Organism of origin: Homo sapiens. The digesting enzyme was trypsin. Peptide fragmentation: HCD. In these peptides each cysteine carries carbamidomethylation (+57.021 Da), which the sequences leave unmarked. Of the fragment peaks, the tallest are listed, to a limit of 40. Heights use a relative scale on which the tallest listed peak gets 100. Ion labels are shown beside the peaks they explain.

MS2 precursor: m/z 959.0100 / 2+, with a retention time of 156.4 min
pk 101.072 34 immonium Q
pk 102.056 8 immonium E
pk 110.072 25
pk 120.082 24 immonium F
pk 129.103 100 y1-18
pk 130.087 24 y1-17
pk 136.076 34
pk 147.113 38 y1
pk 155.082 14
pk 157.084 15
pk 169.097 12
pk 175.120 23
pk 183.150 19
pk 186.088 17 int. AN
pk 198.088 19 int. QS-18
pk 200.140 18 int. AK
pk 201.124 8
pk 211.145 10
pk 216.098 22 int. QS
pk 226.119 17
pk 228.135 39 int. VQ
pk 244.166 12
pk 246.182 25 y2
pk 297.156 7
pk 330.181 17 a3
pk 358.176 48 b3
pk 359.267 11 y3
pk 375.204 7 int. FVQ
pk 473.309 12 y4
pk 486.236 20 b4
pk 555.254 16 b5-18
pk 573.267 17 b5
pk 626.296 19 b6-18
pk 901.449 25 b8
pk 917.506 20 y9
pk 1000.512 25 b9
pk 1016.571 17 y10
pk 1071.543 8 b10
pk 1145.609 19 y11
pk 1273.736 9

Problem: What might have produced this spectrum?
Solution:
1. (pyro)-QFVQSAKEVANSTANLVK - 0.99

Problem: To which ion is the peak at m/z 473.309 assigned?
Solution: What appears at m/z 473.309 is y4, namely the last 4 residues (NLVK), charge 1+.

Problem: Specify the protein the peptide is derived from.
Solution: Talin-1 (TLN1, Q9Y490), residues 1524 to 1541.

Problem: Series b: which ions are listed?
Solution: b3, b4, b5, b8, b9 and b10.